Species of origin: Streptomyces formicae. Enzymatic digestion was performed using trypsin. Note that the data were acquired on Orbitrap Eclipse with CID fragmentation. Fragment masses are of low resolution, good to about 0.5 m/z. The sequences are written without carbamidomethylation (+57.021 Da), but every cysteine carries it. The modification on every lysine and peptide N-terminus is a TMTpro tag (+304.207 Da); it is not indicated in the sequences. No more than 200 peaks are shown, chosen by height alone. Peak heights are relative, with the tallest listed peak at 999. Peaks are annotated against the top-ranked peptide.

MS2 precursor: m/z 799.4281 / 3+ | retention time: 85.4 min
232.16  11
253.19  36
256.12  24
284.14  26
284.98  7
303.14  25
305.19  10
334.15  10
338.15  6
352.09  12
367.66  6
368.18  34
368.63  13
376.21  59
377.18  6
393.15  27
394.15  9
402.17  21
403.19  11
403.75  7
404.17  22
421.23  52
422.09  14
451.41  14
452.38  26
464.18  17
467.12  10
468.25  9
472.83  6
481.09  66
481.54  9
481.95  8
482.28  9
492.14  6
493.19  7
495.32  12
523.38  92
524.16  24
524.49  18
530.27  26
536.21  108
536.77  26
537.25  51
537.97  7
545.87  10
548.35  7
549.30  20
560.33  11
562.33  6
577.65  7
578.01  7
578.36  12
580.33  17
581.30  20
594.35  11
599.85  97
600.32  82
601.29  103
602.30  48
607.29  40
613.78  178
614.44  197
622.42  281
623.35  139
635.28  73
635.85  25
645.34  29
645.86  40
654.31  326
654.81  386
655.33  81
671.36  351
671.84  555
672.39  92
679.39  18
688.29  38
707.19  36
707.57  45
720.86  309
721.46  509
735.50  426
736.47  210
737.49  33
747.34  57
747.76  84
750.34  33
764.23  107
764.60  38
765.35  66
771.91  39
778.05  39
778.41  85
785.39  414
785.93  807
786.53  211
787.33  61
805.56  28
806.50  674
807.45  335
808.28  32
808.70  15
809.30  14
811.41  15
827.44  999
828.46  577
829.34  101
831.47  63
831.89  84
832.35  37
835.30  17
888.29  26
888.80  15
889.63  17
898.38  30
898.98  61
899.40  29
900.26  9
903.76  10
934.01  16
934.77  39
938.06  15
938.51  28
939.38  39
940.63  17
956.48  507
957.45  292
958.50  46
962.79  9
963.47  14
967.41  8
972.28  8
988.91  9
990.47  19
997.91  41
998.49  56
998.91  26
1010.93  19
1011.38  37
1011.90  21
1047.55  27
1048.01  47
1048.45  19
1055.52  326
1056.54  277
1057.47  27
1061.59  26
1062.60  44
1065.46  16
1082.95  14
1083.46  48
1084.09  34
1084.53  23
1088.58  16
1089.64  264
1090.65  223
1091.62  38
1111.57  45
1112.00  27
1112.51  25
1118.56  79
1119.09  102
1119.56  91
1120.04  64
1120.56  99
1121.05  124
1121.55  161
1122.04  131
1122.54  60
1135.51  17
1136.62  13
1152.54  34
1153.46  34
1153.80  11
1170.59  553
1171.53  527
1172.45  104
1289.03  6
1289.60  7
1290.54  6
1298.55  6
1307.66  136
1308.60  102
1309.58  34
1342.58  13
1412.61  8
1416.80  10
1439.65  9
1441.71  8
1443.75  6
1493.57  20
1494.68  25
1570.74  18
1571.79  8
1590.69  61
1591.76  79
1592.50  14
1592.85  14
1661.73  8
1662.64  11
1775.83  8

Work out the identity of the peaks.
{"303.14": "y3", "402.17": "y4", "530.27": "y5", "601.29": "y6", "827.44": "y8", "956.48": "y9", "1055.52": "y10", "1170.59": "y11", "1307.66": "y12", "654.81": "y12^2+", "747.76": "y13^2+", "1590.69": "y14", "831.89": "y15^2+", "376.21": "b1", "523.38": "b2", "622.42": "b3", "735.50": "b4", "806.50": "b5", "1089.64": "b7", "613.78": "b8^2+", "671.84": "b9^2+", "720.86": "b10^2+", "785.39": "b11^2+", "898.38": "b13^2+", "1047.55": "b16^2+", "1111.57": "b18^2+", "938.51": "y9-18", "1152.54": "y11-18", "377.18": "b1 iso1", "602.30": "y6 iso1", "623.35": "b3 iso1", "736.47": "b4 iso1", "807.45": "b5 iso1", "828.46": "y8 iso1", "957.45": "y9 iso1", "1056.54": "y10 iso1", "1090.65": "b7 iso1", "1308.60": "y12 iso1"}

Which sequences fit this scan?
AFVLAPWHDVEPEAQVAGR
Conf.: 99%

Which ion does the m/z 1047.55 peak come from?
Identity of m/z 1047.55: b16^2+ - the first 16 residues (AFVLAPWHDVEPEAQV), charge 2+.

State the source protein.
2-amino-4-hydroxy-6-hydroxymethyldihydropteridine diphosphokinase (KY5_4455c, A0A291QDD3), residues 158 to 176.

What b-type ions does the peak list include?
b1, b2, b3, b4, b5, b7, b8, b9, b10, b11, b13, b16 and b18.